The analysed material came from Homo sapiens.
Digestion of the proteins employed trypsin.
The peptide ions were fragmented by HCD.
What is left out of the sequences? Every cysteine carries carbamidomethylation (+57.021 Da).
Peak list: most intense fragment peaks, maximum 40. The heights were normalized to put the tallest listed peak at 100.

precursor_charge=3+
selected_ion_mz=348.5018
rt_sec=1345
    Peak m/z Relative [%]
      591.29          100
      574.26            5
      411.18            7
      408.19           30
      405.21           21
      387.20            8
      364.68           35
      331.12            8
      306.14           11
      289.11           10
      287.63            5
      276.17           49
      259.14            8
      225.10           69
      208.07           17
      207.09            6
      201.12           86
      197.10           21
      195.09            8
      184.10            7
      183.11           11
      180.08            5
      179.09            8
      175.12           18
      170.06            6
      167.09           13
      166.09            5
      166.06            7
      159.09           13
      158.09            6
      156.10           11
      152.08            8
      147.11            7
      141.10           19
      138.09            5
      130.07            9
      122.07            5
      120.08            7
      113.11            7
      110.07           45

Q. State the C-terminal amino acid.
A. Arginine, written R.

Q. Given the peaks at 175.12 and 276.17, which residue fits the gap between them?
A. Measured gap 101.05 versus residue mass 101.05: a match to threonine (T).

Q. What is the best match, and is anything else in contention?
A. DLSHWETR
Estimated confidence: almost certain, 99%

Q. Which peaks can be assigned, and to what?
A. y1 = 175.12, y2 = 276.17, y3 = 405.21, y4 = 591.29, y5++ = 364.68, y6++ = 408.19, y1-NH3 = 158.09, y2-NH3 = 259.14, y3-H2O = 387.20, y4-NH3 = 574.26, y4-NH3++ = 287.63, a2 = 201.12, internal-SH-CO = 197.10, internal-SH-H2O = 207.09, internal-SH = 225.10, internal-SHW = 411.18, imm H = 110.07, imm W = 159.09

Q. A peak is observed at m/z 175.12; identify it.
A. m/z 175.12 is y1: the last residue (R), charge 1+.

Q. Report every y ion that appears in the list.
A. y1, y2, y3, y4, y5 and y6.